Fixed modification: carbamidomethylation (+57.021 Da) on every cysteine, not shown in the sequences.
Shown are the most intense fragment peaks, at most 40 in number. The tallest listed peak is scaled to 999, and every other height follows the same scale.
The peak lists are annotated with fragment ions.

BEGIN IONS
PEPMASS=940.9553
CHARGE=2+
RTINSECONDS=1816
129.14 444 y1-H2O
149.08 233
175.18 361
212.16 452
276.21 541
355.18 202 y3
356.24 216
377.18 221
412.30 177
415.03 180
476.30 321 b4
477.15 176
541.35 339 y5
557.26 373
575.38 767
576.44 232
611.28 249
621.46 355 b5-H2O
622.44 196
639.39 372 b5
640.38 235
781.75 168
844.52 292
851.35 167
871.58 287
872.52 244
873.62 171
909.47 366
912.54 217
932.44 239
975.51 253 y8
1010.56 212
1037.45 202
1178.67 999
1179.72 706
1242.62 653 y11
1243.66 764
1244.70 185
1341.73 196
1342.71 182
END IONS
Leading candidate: VTM(ox)KYPAVWM(ox)TGEHAK
Match confidence: 0.90
Elemental formula: C84H129N21O24S2
Calculated mass: 1879.8961 Da
Intensity explained: 22%
Species: Mycolicibacterium smegmatis
Neutral mass: 1879.896 Da
Stretches of unproven order: V1-K4, P6-V8, W9-T11, G12-E13, H14-K16

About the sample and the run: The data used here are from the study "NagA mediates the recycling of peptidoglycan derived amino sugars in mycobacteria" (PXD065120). Organism of origin: Mycolicibacterium smegmatis. Experimental condition: material: whole cells; medium: Middlebrook 7H9; time: mid-exponential phase (OD600 0.8); genotype: wild type. For digestion, trypsin was used. The measurements were made on Orbitrap Fusion. Fragment tolerance: 0.5 m/z.